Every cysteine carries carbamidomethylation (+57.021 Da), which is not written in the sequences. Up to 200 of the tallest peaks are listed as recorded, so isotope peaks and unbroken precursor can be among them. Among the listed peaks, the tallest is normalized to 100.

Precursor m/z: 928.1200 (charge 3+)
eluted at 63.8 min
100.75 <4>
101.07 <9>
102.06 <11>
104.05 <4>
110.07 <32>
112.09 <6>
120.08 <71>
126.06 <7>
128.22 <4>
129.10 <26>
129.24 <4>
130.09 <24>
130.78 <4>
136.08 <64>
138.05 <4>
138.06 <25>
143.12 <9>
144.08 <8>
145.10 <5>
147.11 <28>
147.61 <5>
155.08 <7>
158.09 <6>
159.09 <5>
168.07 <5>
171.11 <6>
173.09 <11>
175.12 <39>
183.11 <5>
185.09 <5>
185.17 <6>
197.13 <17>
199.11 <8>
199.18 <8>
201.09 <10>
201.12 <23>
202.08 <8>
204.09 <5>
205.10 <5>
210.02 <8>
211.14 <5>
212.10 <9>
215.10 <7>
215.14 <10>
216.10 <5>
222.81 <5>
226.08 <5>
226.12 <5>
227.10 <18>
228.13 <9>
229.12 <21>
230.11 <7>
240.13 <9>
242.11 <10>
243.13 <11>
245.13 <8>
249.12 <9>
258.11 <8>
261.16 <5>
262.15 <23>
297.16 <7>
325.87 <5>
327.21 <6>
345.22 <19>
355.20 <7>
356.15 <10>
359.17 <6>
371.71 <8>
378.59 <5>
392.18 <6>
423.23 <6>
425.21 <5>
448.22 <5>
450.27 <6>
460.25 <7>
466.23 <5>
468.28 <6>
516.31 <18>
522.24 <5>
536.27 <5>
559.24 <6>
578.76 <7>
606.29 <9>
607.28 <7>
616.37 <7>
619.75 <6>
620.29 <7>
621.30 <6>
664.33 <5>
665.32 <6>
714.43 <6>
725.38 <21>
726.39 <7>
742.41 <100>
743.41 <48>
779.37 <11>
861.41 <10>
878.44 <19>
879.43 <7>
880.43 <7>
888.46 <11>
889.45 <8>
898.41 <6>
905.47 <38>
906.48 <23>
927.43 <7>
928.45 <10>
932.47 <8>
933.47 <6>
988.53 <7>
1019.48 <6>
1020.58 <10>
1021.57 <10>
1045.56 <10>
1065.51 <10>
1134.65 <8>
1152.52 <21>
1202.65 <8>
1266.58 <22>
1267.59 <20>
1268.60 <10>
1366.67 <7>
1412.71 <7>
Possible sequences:
1. AEPGSLLQEYINSINSCYPEEIVR selected as M+1 - 90%
PTMs: only the fixed ones
Elemental formula: C121H189N31O42S
Calculated monoisotopic mass: 2780.3327 Da
Protein's organism: Homo sapiens
Residues the ladder does not order: A1-E2, P3-I14, N15-S16, P19-E20, E21-V23
Labelled peaks: immonium Q 101.07; immonium E 102.06; immonium R-17 112.09; immonium Y 136.08; y1-17 158.09; a2 173.09; y1 175.12; b2 201.09; internal-PGS 242.11; internal-PGSL 355.20; internal-PEE 356.15; y6^2+ 371.71; internal-PGSLL 468.28; y4 516.31; y6-17 725.38; y6-17 iso1 726.39; y6 742.41; y6 iso1 743.41; y7-17 888.46; y7 905.47; y7 iso1 906.48; y8 1065.51; y10 1266.58; y10 iso1 1267.59; y10 iso2 1268.60

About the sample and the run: Taxon: Homo sapiens. Sample conditions: material: ejaculated spermatozoa. Digestion enzyme: trypsin. Precursors were fragmented using HCD.